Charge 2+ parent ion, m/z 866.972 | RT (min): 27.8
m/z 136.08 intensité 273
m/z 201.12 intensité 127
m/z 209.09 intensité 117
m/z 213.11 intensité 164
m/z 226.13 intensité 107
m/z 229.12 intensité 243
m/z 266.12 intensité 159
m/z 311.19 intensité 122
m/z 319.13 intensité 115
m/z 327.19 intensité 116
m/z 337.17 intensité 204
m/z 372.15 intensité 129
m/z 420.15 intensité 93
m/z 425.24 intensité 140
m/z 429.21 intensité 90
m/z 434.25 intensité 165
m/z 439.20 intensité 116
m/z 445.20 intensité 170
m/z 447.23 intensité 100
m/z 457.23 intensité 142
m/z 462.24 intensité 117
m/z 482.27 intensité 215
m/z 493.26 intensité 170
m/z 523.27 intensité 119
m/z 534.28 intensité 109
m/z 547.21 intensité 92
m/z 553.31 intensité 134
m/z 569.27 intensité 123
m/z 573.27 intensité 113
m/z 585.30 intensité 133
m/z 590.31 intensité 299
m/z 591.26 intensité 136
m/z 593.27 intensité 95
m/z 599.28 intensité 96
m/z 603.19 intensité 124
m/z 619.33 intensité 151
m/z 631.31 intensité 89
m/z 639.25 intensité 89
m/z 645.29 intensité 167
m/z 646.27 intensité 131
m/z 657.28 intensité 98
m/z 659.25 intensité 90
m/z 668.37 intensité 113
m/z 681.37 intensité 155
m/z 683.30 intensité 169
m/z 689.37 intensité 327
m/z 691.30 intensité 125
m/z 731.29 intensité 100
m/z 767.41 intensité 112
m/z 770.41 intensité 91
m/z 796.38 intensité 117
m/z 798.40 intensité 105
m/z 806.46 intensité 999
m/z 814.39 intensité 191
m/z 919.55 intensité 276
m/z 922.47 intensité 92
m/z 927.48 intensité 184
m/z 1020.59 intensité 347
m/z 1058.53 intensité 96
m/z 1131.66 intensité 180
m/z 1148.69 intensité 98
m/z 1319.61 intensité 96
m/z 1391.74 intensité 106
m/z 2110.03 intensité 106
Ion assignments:
* 201.12 = a2
* 229.12 = b2
* 372.15 = internal DQQ
* 457.23 = b4
* 482.27 = y4
* 553.31 = y5
* 585.30 = b5
* 590.31 = internal PGVAHQ
* 796.38 = b7-H2O
* 806.46 = y8
* 814.39 = b7
* 919.55 = y9
* 927.48 = b8
* 1020.59 = y10
* 1148.69 = y11
* 1391.74 = y13
Suggested sequence: LDLDQQTLPGVAHQVV (0.99)
PTMs: none | Elemental formula: C76H125N21O25 | Bond coverage: 9 of 15 | Species: Homo sapiens | Observed mass: 1731.929 Da

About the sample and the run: The sample derives from Homo sapiens. The sample: run type: fraction series; strain: IHW09075; material: HLA-homozygous B lymphoblastoid cells; medium: RPMI with 15% fetal bovine serum and sodium pyruvate; extract: HLA-DQ-bound peptides (SPVL3 antibody affinity eluate); fraction: RP-HPLC fraction 22. The experiment did not involve protease digestion of the sample. Spectra were acquired on TripleTOF 5600.